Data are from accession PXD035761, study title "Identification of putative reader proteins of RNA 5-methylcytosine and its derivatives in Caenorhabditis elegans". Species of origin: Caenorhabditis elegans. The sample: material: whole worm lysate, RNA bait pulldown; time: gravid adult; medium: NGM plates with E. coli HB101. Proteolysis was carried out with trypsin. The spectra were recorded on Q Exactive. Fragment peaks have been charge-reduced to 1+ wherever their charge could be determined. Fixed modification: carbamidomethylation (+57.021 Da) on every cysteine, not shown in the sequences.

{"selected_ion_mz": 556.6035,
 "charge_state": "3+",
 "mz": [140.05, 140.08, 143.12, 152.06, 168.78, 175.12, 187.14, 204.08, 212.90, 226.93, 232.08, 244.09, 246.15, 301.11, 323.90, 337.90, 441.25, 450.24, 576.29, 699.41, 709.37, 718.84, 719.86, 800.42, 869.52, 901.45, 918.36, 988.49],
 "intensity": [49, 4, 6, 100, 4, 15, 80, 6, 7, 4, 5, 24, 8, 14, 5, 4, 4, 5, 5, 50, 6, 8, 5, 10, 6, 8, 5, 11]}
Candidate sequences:
* TIGNMYSTHNVQFR: 0.90
Error: +0.1 ppm
Intensity explained: 29%
Bonds covered: 6 of 13
Source protein: K Homology domain-containing protein (imph-1, K8FE02)
Location: 769-782
Labelled peaks:
175.12: y1+
450.24: y3+
800.42: y6+
901.45: y7+
988.49: y8+
576.29: y9++
187.14: a2+